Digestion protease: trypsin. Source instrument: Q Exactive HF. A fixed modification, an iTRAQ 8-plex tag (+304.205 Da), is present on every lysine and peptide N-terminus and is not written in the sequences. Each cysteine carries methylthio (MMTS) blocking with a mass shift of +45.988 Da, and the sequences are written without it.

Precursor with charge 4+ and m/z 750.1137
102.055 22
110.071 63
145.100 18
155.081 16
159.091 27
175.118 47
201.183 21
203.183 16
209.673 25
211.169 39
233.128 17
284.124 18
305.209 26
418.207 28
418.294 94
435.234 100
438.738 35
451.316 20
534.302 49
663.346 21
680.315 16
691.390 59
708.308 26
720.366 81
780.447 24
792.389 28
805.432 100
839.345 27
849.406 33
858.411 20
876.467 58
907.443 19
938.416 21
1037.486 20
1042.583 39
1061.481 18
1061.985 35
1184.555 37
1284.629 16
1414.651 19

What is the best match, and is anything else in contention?
LTGDNAPGETWHMVFSTEGEVPYR (confidence 99%)

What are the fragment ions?
102.055 = E immonium, 110.071 = H immonium, 155.081 = int PG, 159.091 = W immonium, 175.118 = y_1, 284.124 = int PGE, 418.207 = y_3-NH3, 418.294 = b_1, 435.234 = y_3, 534.302 = y_4, 663.346 = y_5, 691.390 = b_4, 708.308 = int PGETWH, 720.366 = y_6, 792.389 = b_12 2+, 805.432 = b_5, 849.406 = y_7, 876.467 = b_6, 907.443 = b_14 2+, 1037.486 = y_9, 1061.481 = y_18 2+, 1061.985 = y_18 2+ isotope, 1184.555 = y_10, 1414.651 = y_12